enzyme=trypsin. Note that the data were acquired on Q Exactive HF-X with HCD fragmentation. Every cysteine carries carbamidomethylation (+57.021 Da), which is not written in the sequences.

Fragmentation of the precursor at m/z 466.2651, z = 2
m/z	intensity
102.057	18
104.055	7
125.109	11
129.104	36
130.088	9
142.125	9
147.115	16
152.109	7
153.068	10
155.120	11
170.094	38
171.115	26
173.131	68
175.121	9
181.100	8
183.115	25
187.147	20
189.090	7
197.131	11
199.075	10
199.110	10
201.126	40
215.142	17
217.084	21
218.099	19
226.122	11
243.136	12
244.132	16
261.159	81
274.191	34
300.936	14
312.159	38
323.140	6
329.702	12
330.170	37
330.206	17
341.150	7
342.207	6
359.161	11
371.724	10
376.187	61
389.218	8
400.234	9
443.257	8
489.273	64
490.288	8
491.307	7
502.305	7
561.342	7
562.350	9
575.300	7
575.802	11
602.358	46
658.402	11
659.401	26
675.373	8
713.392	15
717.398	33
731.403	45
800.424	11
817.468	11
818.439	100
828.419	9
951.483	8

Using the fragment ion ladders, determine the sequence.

The precursor at m/z 466.2651, charge 2+, has a neutral mass of 930.516 Da.

y series, read from the C-terminus, starting from water plus a proton (19.018):
y1 147.115: +128.097 = K
y2 261.159: +114.044 = N
y3 376.187: +115.028 = D
y4 489.273: +113.086 = L/I
y5 602.358: +113.085 = L/I
y6 731.403: +129.045 = E
y7 818.439: +87.036 = S
The whole peptide (MH+) lies 113.08 above the last y ion, matching L/I

b ions in order from the N-terminus, measured from a proton (1.007):
b2 201.126: +200.119 = a gap that fits L/I + S, or T + V (order open)
b3 330.170: +129.044 = E
b4 443.257: +113.087 = L/I

Matched to LSEIIDNK, 930.502 Da calc. The mass differences alone cannot distinguish L from I.

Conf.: 0.99
Annotation: imm. E 102.057, y(1)-H2O+ 129.104, y(1)-NH3+ 130.088, y(1)+ 147.115, a(2)+ 173.131, b(2)-H2O+ 183.115, internal-SE-CO 189.090, internal-SE-H2O 199.075, b(2)+ 201.126, internal-EI-CO 215.142, internal-SE 217.084, internal-EI 243.136, y(2)-NH3+ 244.132, y(2)+ 261.159, b(3)-H2O+ 312.159, b(3)+ 330.170, internal-IID 342.207, y(3)-NH3+ 359.161, y(3)+ 376.187, b(4)+ 443.257, y(4)+ 489.273, y(5)+ 602.358, y(6)-H2O+ 713.392, y(6)+ 731.403, y(7)-H2O+ 800.424, y(7)+ 818.439